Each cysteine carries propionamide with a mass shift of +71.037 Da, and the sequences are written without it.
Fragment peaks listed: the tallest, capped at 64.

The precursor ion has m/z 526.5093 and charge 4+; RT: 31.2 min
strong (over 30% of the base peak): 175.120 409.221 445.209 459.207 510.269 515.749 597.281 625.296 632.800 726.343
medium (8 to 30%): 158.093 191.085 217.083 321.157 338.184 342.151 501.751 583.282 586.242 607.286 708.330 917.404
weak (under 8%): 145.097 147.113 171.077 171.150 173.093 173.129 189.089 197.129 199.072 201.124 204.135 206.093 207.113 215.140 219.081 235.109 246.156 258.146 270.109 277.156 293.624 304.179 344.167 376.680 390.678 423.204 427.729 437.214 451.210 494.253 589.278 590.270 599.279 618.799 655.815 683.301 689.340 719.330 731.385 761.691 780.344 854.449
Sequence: RHEM(+31.99)PPHIYAITDTAYR - 90%
Mods: dioxidation on M4
Error: +3.7 ppm
Explained intensity: 75%
Backbone bonds with an ion: 13 of 16
Source protein: Myosin-9 (MYH9, P35579)
Protein positions: 143-159
Protein's organism: Homo sapiens
Order not shown by the fragments: R1-M4
Annotated peaks:
y1	175.12
y2	338.18
y3	409.22
y4	510.27
y5	625.30
y6	726.34
b4	586.24
b4^2	293.62
b5	683.30
b5^2	342.15
b6	780.34
b6^2	390.68
b7	917.40
b7^2	459.21
b8^2	515.75
b8^3	344.17
b9^2	597.28
b10^2	632.80
b11^2	689.34
y1-NH3	158.09
y2-NH3	321.16
y5-H2O	607.29
y6-H2O	708.33
TA-CO internal	145.10
TA internal	173.09
TD-CO internal	189.09
IT-H2O internal	197.13
TD-H2O internal	199.07
YA-CO internal	207.11
IT internal	215.14
TD internal	217.08
YA internal	235.11
IY internal	277.16

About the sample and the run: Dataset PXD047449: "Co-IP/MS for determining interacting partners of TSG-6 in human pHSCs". Sample organism: Homo sapiens. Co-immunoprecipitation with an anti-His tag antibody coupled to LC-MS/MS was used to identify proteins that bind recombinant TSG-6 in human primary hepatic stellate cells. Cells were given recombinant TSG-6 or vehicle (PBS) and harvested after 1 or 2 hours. Recorded for this sample: material: primary hepatic stellate cells; treatment: vehicle (PBS); time: 1 h; extract: anti-His tag co-immunoprecipitation. Digestion enzyme: trypsin. The instrument was Orbitrap Fusion, and the fragmentation method was HCD.